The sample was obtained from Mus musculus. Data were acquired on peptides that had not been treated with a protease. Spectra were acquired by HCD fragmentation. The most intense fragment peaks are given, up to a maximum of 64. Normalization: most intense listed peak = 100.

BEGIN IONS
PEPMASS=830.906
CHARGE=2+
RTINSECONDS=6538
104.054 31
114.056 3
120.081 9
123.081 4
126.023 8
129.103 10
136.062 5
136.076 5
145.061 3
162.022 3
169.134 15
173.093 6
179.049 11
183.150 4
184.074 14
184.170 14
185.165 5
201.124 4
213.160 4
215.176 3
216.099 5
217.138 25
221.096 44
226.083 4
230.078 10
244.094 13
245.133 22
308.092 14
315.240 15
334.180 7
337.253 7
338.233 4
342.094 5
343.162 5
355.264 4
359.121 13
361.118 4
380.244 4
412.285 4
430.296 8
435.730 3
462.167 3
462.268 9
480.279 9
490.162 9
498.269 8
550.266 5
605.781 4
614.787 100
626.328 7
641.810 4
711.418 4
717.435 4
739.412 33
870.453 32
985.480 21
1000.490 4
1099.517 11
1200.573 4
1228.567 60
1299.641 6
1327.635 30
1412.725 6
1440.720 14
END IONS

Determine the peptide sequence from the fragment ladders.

Precursor m/z = 830.906, charge = 2+, neutral mass = 1659.797 Da.

With a proton (1.007) as the starting point, the b ladder from the N-terminus reads:
b1 114.056: +113.049 = A with the terminal +42.01
b? 498.269: +384.213 = a gap (residues unknown)
b? 626.328: +128.059 = Q
b? 739.412: +113.084 = L/I
b? 870.453: +131.041 = M
b? 985.480: +115.027 = D
b? 1099.517: +114.037 = N
b? 1228.567: +129.050 = E
b? 1327.635: +99.068 = V
b? 1440.720: +113.085 = L/I
Whole peptide (MH+, less water) minus the last b ion: 202.07 = a gap, perhaps A + M, or C + V, or D + S

What the steps support is [Acetyl]-A[384.213 Da]QLMDNEVL[202.07 Da]; they leave the rest open. Any L could be I.

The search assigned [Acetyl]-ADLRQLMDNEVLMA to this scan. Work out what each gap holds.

DLR weighs 384.212, for the gap of 384.213.
MA weighs 202.078, for the gap of 202.07.
Calculated mass 1659.796 Da; observed 1659.797 Da.

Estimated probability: 99%
Identified fragments: 221.096 is y2, 334.180 is y3, 114.056 is b1, 498.269 is b4, 626.328 is b5, 739.412 is b6, 870.453 is b7, 435.730 is b7^2, 985.480 is b8, 1099.517 is b9, 550.266 is b9^2, 1228.567 is b10, 614.787 is b10^2, 1327.635 is b11, 1440.720 is b12, 605.781 is b10-H2O^2, 711.418 is a6, 1200.573 is a10, 1299.641 is a11, 1412.725 is a12, 185.165 is internal VL-CO, 213.160 is internal VL, 216.099 is internal NE-CO, 217.138 is internal LM-CO, 226.083 is internal NE-H2O, 230.078 is internal DN, 244.094 is internal NE, 245.133 is internal LM, 343.162 is internal NEV, 359.121 is internal DNE, 361.118 is internal MDN, 490.162 is internal MDNE, 104.054 is Imm-M